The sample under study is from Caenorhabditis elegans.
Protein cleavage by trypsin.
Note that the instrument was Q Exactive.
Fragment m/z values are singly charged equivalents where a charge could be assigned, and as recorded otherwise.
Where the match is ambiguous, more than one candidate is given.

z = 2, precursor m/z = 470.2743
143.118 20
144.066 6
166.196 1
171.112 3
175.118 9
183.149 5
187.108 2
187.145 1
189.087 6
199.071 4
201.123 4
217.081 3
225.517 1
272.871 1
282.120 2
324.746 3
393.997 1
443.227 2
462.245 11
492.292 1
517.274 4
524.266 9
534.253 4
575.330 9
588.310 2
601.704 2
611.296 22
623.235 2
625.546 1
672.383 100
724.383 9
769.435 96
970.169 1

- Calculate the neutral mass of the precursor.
  Evaluating 2 × (m/z − 1.00728) gives 938.534 Da.

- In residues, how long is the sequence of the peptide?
  Peptide length = 8 residues.

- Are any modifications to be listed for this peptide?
  No.

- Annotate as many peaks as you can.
  y1+ 175.118 | y3+ 462.245 | y4+ 575.330 | y5+ 672.383 | y6+ 769.435 | b2+ 171.112 | a2+ 143.118

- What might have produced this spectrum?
  GLPPLWTR, confident

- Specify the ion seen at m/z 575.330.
  That peak, m/z 575.330, is y4+: the last 4 residues (LWTR), charge 1+.

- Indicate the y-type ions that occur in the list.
  y1, y3, y4, y5 and y6.